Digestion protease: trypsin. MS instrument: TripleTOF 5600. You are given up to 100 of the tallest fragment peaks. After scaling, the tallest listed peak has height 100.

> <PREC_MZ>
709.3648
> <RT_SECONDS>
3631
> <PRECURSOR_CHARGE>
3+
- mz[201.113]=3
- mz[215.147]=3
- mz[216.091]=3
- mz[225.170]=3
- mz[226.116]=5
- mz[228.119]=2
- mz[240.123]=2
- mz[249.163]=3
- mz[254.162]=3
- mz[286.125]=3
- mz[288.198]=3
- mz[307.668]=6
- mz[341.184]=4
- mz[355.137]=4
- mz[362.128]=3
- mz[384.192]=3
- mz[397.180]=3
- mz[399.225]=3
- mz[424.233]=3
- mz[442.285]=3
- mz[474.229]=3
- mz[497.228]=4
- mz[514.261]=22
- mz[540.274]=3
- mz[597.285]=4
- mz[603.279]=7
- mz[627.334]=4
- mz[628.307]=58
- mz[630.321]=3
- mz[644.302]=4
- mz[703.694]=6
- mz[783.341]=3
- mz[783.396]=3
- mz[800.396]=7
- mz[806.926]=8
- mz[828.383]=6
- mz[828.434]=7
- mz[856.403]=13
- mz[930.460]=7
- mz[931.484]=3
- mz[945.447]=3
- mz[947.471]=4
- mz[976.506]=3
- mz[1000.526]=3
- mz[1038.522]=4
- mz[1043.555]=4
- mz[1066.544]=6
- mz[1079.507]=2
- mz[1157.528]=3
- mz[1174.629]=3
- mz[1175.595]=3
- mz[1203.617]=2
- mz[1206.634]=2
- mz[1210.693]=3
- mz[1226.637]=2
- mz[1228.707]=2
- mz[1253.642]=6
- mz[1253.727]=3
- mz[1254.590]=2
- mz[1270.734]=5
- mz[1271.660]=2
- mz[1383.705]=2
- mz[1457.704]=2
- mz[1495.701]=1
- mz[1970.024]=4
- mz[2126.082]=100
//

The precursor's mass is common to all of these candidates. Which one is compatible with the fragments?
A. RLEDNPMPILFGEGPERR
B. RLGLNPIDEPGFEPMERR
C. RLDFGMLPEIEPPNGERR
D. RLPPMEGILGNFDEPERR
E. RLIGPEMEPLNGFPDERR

Option: A; peptide: RLEDNPMPILFGEGPERR. Ion matches (b and y): 11 for A, 1 for B, 1 for C, 1 for D and 2 for E.

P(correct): 0.99
Matched peaks: y5^2 (307.668), y8^2 (474.229), b4-NH3 (497.228), b4 (514.261), y11-NH3^2 (627.334), b5 (628.307), p-NH3^3 (703.694), y7 (800.396), y14^2 (806.926), b7 (856.403), y8-NH3 (930.460), y8 (947.471), b17^2 (976.506), b9 (1066.544), y11-NH3 (1253.642), b12 (1383.705), b13-NH3 (1495.701), p (2126.082)